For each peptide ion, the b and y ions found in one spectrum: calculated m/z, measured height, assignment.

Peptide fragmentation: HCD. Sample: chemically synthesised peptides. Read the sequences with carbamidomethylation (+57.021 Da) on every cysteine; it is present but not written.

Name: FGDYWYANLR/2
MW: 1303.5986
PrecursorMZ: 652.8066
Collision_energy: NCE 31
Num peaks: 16
175.119 10 y1+
205.097 18 b2+
288.203 5 y2+
320.124 76 b3+
402.246 11 y3+
411.716 2 y6++
473.283 42 y4+
483.187 6 b4+
493.248 1 y7++
636.346 100 y5+
669.267 6 b5+
822.426 70 y6+
832.330 2 b6+
985.489 19 y7+
1100.516 13 y8+
1157.537 17 y9+

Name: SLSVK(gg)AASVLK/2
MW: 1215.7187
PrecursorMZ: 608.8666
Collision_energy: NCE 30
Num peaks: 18
147.113 47 y1+
201.123 59 b2+
260.197 31 y2+
288.155 30 b3+
359.265 5 y3+
415.758 34 y7++
446.297 19 y4+
465.293 32 y8++
508.809 99 y9++
517.334 21 y5+
588.372 66 y6+
629.362 12 b5+
771.436 5 b7+
830.509 99 y7+
858.468 6 b8+
929.578 31 y8+
957.536 10 b9+
1016.610 100 y9+

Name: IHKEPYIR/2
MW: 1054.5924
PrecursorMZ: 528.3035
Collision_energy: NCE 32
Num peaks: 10
175.119 11 y1+
251.150 56 b2+
379.245 3 b3+
403.232 2 y6++
471.761 90 y7++
508.288 6 b4+
548.319 38 y4+
677.362 32 y5+
805.457 100 y6+
942.516 3 y7+

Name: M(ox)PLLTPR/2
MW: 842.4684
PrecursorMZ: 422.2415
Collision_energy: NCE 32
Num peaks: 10
175.119 12 y1+
245.095 14 b2+
272.172 29 y2+
348.724 24 y6++
358.180 16 b3+
373.219 45 y3+
471.264 1 b4+
486.303 100 y4+
599.388 64 y5+
696.440 56 y6+

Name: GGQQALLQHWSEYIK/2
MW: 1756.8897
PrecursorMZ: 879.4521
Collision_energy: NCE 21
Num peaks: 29
147.113 48 y1+
243.109 15 b3+
260.197 42 y2+
371.167 16 b4+
423.260 49 y3+
442.204 43 b5+
552.303 16 y4+
555.289 69 b6+
639.335 40 y5+
668.373 52 b7+
694.372 10 y11++
749.857 100 b13++
758.401 30 y12++
796.431 43 b8+
806.399 67 b14++
822.431 16 y13++
825.414 70 y6+
850.941 27 y14++
933.490 51 b9+
962.473 96 y7+
1090.532 97 y8+
1119.569 30 b10+
1203.616 96 y9+
1206.601 12 b11+
1316.700 66 y10+
1335.644 34 b12+
1387.737 30 y11+
1498.707 33 b13+
1611.791 48 b14+

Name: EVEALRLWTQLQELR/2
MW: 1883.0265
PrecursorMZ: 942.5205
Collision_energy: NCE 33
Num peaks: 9
175.119 100 y1+
288.203 50 y2+
698.383 25 b6+
763.944 100 y12++
877.999 75 y14++
887.495 50 y7+
1073.574 50 y8+
1186.658 50 y9+
1596.838 25 b13+

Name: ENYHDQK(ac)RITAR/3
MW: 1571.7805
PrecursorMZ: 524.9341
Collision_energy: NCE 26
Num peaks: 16
175.119 4 y1+
244.093 19 b2+
308.698 3 y5++
347.204 3 y3+
393.751 5 y6++
407.156 4 b3+
457.780 40 y7++
460.288 4 y4+
515.294 81 y8++
544.215 4 b4+
557.257 1 b8++
583.823 100 y9++
659.242 7 b5+
665.355 72 y10++
699.842 3 b11++
722.376 8 y11++

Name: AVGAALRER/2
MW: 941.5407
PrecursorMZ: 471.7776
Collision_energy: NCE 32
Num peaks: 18
171.113 41 b2+
175.119 100 y1+
228.134 28 b3+
287.177 4 y4++
299.171 12 b4+
304.162 8 y2+
322.696 4 y5++
358.214 9 y6++
370.208 5 b5+
386.725 46 y7++
436.259 45 y8++
460.263 6 y3+
573.347 9 y4+
639.394 11 b7+
644.384 13 y5+
715.421 7 y6+
768.436 45 b8+
772.442 60 y7+

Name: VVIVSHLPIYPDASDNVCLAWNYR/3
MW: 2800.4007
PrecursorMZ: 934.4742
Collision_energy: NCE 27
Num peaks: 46
175.119 7 y1+
199.144 12 b2+
312.228 7 b3+
338.182 17 y2+
411.297 2 b4+
423.266 3 b8++
452.225 37 y3+
479.808 1 b9++
491.732 5 y7++
498.329 2 b5+
541.266 2 y8++
561.340 2 b10++
635.388 11 b6+
638.305 57 y4+
667.379 3 b12++
702.898 3 b13++
709.342 57 y5+
746.414 2 b14++
748.472 65 b7+
822.426 32 y6+
840.875 37 y14++
845.524 2 b8+
860.949 9 b16++
910.483 23 b17++
922.407 13 y15++
958.608 47 b9+
982.456 100 y7+
990.498 5 b18++
1027.475 4 y17++
1047.040 2 b19++
1081.525 17 y8+
1121.672 79 b10+
1195.568 14 y9+
1245.597 2 y21++
1302.139 3 y22++
1310.595 9 y10+
1333.751 6 b12+
1397.627 12 y11+
1404.789 5 b13+
1468.664 4 y12+
1491.821 2 b14+
1583.691 3 y13+
1606.848 3 b15+
1680.744 8 y14+
1720.891 3 b16+
1819.959 3 b17+

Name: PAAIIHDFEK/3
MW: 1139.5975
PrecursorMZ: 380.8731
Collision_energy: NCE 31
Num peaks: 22
147.113 90 y1+
169.097 49 b2+
240.134 100 b3+
276.155 18 y2+
302.184 22 b6++
338.158 53 y5++
353.218 70 b4+
359.698 79 b7++
394.701 44 y6++
423.224 41 y3+
433.232 8 b8++
451.243 22 y7++
466.302 15 b5+
486.761 29 y8++
497.753 3 b9++
522.280 26 y9++
538.251 73 y4+
675.310 97 y5+
718.388 5 b7+
788.394 61 y6+
901.478 17 y7+
972.515 5 y8+

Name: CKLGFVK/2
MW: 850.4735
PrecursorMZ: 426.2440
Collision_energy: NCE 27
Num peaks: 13
147.113 65 y1+
246.181 20 y2+
289.133 24 b2+
303.657 2 b5++
346.229 10 y6++
393.250 6 y3+
402.217 16 b3+
450.271 41 y4+
459.238 3 b4+
563.355 100 y5+
606.307 31 b5+
691.450 15 y6+
705.375 32 b6+

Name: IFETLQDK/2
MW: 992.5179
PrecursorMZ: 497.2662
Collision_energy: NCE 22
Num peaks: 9
261.160 39 b2+
262.140 2 y2+
390.202 9 b3+
440.724 6 y7++
491.250 2 b4+
503.282 5 y4+
604.334 21 b5+
733.373 100 y6+
880.441 41 y7+

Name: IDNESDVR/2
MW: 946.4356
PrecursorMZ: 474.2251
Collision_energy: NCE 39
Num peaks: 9
175.119 69 y1+
229.118 14 b2+
274.187 100 y2+
343.161 4 b3+
389.214 20 y3+
476.246 15 y4+
605.289 7 y5+
719.332 34 y6+
834.359 27 y7+